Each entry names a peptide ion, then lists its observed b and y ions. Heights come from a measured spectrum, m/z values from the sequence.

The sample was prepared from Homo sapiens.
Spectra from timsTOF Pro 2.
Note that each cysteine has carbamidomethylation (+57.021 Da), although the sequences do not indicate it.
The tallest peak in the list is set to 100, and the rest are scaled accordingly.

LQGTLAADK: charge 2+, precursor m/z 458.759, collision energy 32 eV
Peak: 803.426, Intensity: 32 "y8"
Peak: 675.367, Intensity: 88 "y7"
Peak: 618.346, Intensity: 12 "y6"
Peak: 517.298, Intensity: 100 "y5"
Peak: 404.214, Intensity: 63 "y4"
Peak: 333.177, Intensity: 83 "y3"
Peak: 299.171, Intensity: 53 "b3"
Peak: 262.140, Intensity: 90 "y2"

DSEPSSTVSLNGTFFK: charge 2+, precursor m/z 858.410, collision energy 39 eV
Peak: 1422.638, Intensity: 11 "b14"
Peak: 1384.711, Intensity: 52 "y13"
Peak: 1287.658, Intensity: 78 "y12"
Peak: 1200.626, Intensity: 11 "y11"
Peak: 1113.594, Intensity: 69 "y10"
Peak: 1012.546, Intensity: 100 "y9"
Peak: 913.478, Intensity: 90 "y8"
Peak: 826.446, Intensity: 93 "y7"
Peak: 713.362, Intensity: 43 "y6"
Peak: 704.273, Intensity: 69 "b7"
Peak: 599.319, Intensity: 66 "y5"
Peak: 516.194, Intensity: 37 "b5"
Peak: 441.250, Intensity: 88 "y3"

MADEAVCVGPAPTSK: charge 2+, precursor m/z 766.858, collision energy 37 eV
Peak: 1101.470, Intensity: 65 "b11"
Peak: 1015.524, Intensity: 48 "y10"
Peak: 933.380, Intensity: 55 "b9"
Peak: 916.456, Intensity: 14 "y9"
Peak: 777.291, Intensity: 36 "b7"
Peak: 756.425, Intensity: 59 "y8"
Peak: 657.357, Intensity: 56 "y7"
Peak: 617.260, Intensity: 92 "b6"
Peak: 600.335, Intensity: 24 "y6"
Peak: 518.192, Intensity: 72 "b5"
Peak: 432.245, Intensity: 100 "y4"

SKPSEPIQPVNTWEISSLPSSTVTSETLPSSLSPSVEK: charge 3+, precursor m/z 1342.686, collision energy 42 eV
Peak: 1561.796, Intensity: 13 "y15"
Peak: 1143.626, Intensity: 84 "y11"
Peak: 1030.542, Intensity: 100 "y10"
Peak: 1017.018, Intensity: 37 "y20++"
Peak: 997.515, Intensity: 95 "b18++"
Peak: 739.398, Intensity: 45 "b7"
Peak: 646.341, Intensity: 53 "y6"
Peak: 559.309, Intensity: 30 "y5"
Peak: 462.256, Intensity: 70 "y4"